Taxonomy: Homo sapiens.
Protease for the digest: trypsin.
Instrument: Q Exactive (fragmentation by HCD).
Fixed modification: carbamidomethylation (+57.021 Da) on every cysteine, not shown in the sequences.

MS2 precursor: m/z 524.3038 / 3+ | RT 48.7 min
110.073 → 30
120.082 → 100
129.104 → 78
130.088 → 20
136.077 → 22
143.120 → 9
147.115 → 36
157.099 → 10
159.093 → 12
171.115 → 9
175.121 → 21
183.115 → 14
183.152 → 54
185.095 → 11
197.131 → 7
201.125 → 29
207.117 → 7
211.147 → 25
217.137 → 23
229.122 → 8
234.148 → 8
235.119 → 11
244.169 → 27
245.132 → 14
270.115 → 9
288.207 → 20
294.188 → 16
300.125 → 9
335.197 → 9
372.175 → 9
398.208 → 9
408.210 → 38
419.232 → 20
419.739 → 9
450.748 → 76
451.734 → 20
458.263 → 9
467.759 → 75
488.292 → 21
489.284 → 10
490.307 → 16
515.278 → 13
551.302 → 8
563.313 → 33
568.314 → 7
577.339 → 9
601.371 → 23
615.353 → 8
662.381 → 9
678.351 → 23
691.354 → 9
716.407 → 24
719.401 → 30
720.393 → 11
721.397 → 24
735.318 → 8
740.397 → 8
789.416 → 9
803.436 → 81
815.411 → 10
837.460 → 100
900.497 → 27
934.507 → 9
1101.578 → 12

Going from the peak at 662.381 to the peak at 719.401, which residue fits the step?
The step is 57.020; glycine (G) has residue mass 57.021 and matches it.

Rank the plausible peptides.
1) EVIKPGDLGVDLTSK: high, 99%

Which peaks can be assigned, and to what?
y1-H2O at 129.104, y1 at 147.115, y5 at 563.313, y7 at 719.401, a2 at 201.125, b7-H2O at 721.397, y1-NH3 at 130.088, y11 at 1101.578, y3-H2O²⁺ at 159.093, y3 at 335.197, y6 at 662.381, y12²⁺ at 615.353, y11²⁺ at 551.302, y2 at 234.148, b2 at 229.122

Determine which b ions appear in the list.
b2.